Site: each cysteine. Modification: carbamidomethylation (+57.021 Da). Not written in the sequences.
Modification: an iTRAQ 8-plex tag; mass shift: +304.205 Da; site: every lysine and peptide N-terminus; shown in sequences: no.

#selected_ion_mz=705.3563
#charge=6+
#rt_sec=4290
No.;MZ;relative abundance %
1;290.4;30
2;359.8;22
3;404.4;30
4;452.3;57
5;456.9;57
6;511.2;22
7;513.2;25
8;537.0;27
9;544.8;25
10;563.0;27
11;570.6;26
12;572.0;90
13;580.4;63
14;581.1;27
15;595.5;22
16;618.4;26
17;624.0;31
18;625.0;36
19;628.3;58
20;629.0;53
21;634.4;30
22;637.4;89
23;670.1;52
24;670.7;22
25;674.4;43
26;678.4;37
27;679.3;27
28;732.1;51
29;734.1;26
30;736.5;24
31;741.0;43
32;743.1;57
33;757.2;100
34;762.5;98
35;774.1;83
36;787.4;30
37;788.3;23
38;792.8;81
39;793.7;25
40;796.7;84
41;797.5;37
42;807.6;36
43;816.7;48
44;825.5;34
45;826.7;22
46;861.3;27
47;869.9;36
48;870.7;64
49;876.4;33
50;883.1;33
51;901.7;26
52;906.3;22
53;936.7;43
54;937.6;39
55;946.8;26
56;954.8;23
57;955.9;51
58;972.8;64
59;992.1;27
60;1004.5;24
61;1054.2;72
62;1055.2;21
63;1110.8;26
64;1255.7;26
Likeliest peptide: FQSSAVM(+15.99)ALQEACESYLVGLFEDTNLCAIHAK
Probability: 0.50
Not ruled out: FQSSAVMALQEACESYLVGLFEDTNLCAIH(+15.99)AK 0.10; none of these 0.40
The peaks do not settle the modification site.
Fragment assignments, taking the likeliest candidate:
- 452.3: b1
- 580.4: b2
- 1255.7: b9
- 736.5: b4-18
- 825.5: b5 or y5-18

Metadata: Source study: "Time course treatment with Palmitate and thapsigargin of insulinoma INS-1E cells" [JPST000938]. Species sampled: Rattus rattus. Recorded for this sample: material: INS-1E insulinoma cells; strain: INS-1E. Enzyme used for proteolysis: trypsin. Instrument used: LTQ Orbitrap Velos. Fragmentation used: CID. MS2 resolution: low (0.5 m/z tolerance).